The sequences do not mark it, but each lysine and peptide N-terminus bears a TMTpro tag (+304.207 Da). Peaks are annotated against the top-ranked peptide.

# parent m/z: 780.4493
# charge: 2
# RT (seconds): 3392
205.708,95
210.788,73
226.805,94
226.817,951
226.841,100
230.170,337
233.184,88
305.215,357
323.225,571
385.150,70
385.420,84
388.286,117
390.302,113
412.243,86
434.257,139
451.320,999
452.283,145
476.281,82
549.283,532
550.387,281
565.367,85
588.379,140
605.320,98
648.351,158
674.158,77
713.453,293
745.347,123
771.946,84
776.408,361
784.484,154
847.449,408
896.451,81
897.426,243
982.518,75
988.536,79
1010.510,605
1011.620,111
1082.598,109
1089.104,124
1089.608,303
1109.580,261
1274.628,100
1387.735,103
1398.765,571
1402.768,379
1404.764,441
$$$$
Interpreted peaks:
451.320: y1
550.387: y2
713.453: y3
784.484: y4
1011.620: y6
434.257: b1
549.283: b2
648.351: b3
776.408: b4
847.449: b5
1010.510: b6
1109.580: b7
982.518: a6
305.215: cleaved tag
Possible sequences: {"EDVQAYVK": "99%"}
Calculated monoisotopic mass: 1558.8852 Da; Error: -0.7 ppm; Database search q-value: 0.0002; Observed mass: 1558.884 Da; Order not fixed by the main ion series: none

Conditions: Protease for the digest: trypsin. Data were collected on Orbitrap Fusion Lumos.